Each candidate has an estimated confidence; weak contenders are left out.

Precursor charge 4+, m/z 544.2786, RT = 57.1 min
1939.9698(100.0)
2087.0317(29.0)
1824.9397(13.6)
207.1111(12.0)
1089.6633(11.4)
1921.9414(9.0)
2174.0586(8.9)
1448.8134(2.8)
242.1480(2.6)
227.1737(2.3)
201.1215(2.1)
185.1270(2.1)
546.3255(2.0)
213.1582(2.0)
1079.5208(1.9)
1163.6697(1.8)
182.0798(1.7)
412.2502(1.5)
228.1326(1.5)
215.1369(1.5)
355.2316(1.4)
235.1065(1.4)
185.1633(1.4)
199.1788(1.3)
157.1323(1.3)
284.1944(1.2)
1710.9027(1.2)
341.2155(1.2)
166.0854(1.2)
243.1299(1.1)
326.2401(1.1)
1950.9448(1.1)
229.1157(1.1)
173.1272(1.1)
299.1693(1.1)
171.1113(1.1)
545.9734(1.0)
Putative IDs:
#1 SFDNFDRESRKPNFLRF-[-0.9840] [0.90]
Precursor mass error: +1.6 ppm | Intensity explained: 78% | Bond coverage: 6 of 16 | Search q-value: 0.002 | Observed mass: 2173.085 Da | Residues whose order the peaks leave open: F5-D6, R7-E8, S9-F17
Peak labels: 1163.6697 = y9; 1448.8134 = y11; 1710.9027 = y13; 1824.9397 = y14; 1939.9698 = y15; 2087.0317 = y16; 235.1065 = b2; 1921.9414 = y15-H2O; 207.1111 = a2; 2174.0586 = precursor

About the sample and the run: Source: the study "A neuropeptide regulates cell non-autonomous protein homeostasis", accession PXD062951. The specimen is from Caenorhabditis elegans. Frozen worm pellets homogenized in 90:9:1 methanol/water/acetic acid, sonicated, delipidated with hexane, size-exclusion filtered (>700 Da) and C18 desalted; peptidomics on a Q Exactive. Recorded for this sample: material: whole worms (adult hermaphrodites); time: day 2 of adulthood; medium: liquid culture with E. coli OP50; extract: methanol/water/acetic acid peptide extract, delipidated, size-excluded, C18 desalted. There was no protease digestion in this experiment. Run on Q Exactive.